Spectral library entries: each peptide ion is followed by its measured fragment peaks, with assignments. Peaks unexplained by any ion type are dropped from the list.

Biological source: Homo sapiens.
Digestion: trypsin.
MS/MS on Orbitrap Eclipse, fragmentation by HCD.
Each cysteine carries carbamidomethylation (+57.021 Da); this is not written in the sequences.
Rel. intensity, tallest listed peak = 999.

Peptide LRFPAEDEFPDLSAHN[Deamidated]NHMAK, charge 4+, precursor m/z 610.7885
120.081;999 [immonium F]
129.102;105 [y(1)-H2O]
130.086;51 [y(1)-NH3]
147.113;89 [y(1)]
169.097;35 [internal-PA]
185.091;42 [internal-PD-CO]
201.123;61 [y(2)-NH3]
213.087;179 [internal-PD]
217.081;46 [internal-ED-CO]
218.150;113 [y(2)]
245.076;119 [internal-ED]
253.167;106 [b(2)-NH3]
270.194;71 [b(2)]
357.701;47 [b(6)++]
415.212;63 [b(7)++]
417.260;87 [b(3)]
426.693;64 [y(7)++]
445.874;91 [y(12)+++]
446.207;121 [y(12)+++ 13C]
484.242;44 [internal-PDLSA]
557.354;69 [a(5)]
562.268;112 [y(10)++]
562.771;113 [y(10)++ 13C]
585.350;272 [b(5)]
600.293;122 [y(5)]
619.781;107 [y(11)++]
621.299;92 [internal-PDLSAH]
659.308;55 [b(11)++]
659.797;101 [y(12)-NH3++]
668.308;651 [y(12)++]
714.393;222 [b(6)]
715.324;120 [y(6)]
741.847;91 [y(13)++]
829.417;428 [b(7)]
852.390;120 [y(7)]
923.417;75 [y(8)]
930.469;147 [a(8)]
940.451;45 [b(8)-H2O]
958.463;564 [b(8)]
1010.455;112 [y(9)]
1105.528;60 [b(9)]
1317.620;38 [b(11)]
Assignment confidence: 95%

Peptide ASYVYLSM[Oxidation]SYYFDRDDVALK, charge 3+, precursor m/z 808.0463
120.081;142 [immonium F]
129.102;129 [y(1)-H2O]
130.086;70 [y(1)-NH3]
131.081;42 [a(2)]
136.075;999 [immonium Y]
147.113;143 [y(1)]
159.077;49 [b(2)]
223.107;55 [internal-SY-CO]
235.076;28 [internal-SM[Oxidation]]
235.143;217 [internal-YV-CO]
249.161;76 [internal-YL-CO]
251.103;60 [internal-SY]
260.196;150 [y(2)]
263.140;93 [internal-YV]
277.154;47 [internal-YL]
294.144;33 [a(3)]
304.129;441 [b(3)-H2O]
322.140;168 [b(3)]
331.235;81 [y(3)]
393.213;61 [a(4)]
421.206;83 [b(4)]
426.202;36 [internal-YVY]
430.301;82 [y(4)]
539.776;25 [y(9)++]
545.325;41 [y(5)]
621.309;27 [y(10)++]
746.351;63 [y(12)++]
816.458;241 [y(7)]
819.874;32 [y(13)++]
863.395;226 [y(14)++]
887.934;114 [y(15)-CH4SO++]
888.430;135 [y(15)-CH4SO++ 13C]
919.939;118 [y(15)++]
969.462;194 [y(16)-CH4SO++]
1001.470;231 [y(16)++]
1001.968;334 [y(16)++ 13C]
1019.006;60 [y(17)-CH4SO++]
1051.002;50 [y(17)++]
1078.553;58 [y(9)]
1241.620;75 [y(10)]
1491.705;64 [y(12)]
Assignment confidence: 99%

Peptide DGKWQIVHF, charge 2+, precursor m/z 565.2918
120.081;233 [immonium F]
159.092;160 [immonium W]
283.138;284 [b(3)-H2O]
285.134;134 [y(2)-H2O]
301.152;155 [b(3)]
303.144;999 [y(2)]
402.213;228 [y(3)]
428.230;140 [internal-WQI]
469.215;73 [b(4)-H2O]
479.269;162 [y(7)++]
482.755;90 [b(8)++]
487.231;136 [b(4)]
507.780;113 [y(8)++]
515.299;109 [y(4)]
527.297;69 [internal-WQIV]
556.292;78 [prec-H2O++]
615.288;190 [b(5)]
626.336;275 [y(5)-NH3]
643.354;242 [y(5)]
711.358;67 [b(6)-NH3]
728.376;238 [b(6)]
810.424;85 [b(7)-NH3]
827.439;240 [b(7)]
829.432;568 [y(6)]
Assignment confidence: 99%

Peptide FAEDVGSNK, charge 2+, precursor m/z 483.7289
120.081;999 [immonium F]
129.102;195 [y(1)-H2O]
130.086;49 [y(1)-NH3]
147.113;78 [y(1)]
191.118;361 [a(2)]
219.112;188 [b(2)]
261.156;94 [y(2)]
401.191;50 [y(8)-H2O++]
405.209;204 [y(4)]
504.278;173 [y(5)]
619.305;141 [y(6)]
730.336;106 [y(7)-H2O]
748.350;320 [y(7)]
819.387;302 [y(8)]
Assignment confidence: 99%

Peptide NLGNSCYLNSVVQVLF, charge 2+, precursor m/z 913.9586
120.080;73 [immonium F]
136.076;39 [immonium Y]
166.086;148 [y(1)]
184.071;40 [internal-NS-H2O]
185.165;166 [internal-VL-CO]
199.144;39 [internal-VV]
200.139;530 [a(2)]
202.083;34 [internal-NS]
210.123;35 [b(2)-H2O]
211.107;57 [b(2)-NH3]
213.159;190 [internal-VL]
228.134;999 [b(2)]
279.170;364 [y(2)]
285.155;60 [b(3)]
301.150;59 [internal-NSV]
327.202;182 [internal-VVQ]
341.220;72 [internal-QVL]
399.199;76 [b(4)]
400.216;44 [internal-NSVV]
414.235;59 [internal-LNSV]
440.285;33 [internal-VQVL]
486.227;85 [b(5)]
488.287;51 [y(4)-H2O]
506.299;41 [y(4)]
628.248;35 [b(6)-H2O]
629.240;36 [b(6)-NH3]
646.262;52 [b(6)]
781.333;40 [a(7)]
792.295;136 [b(7)-NH3]
809.323;190 [b(7)]
904.400;45 [b(8)-H2O]
905.384;239 [b(8)-NH3]
922.402;159 [b(8)]
1019.426;112 [b(9)-NH3]
1036.452;159 [b(9)]
1105.471;459 [b(10)-H2O]
1123.480;387 [b(10)]
1194.558;40 [a(11)]
1204.539;258 [b(11)-H2O]
1205.526;312 [b(11)-NH3]
1222.548;361 [b(11)]
1303.607;87 [b(12)-H2O]
1304.599;185 [b(12)-NH3]
1321.622;272 [b(12)]
1449.686;102 [b(13)]
Assignment confidence: 99%

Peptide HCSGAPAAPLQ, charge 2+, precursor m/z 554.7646
130.050;275 [y(1)-NH3]
147.076;869 [y(1)]
183.149;421 [internal-PL-CO]
211.144;298 [internal-PL]
260.160;171 [y(2)]
298.095;172 [b(2)]
305.623;123 [b(6)++]
357.213;671 [y(3)]
513.185;576 [b(5)]
681.280;312 [b(7)]
724.320;452 [a(8)]
752.312;999 [b(8)]
962.448;110 [b(10)]
Assignment confidence: 99%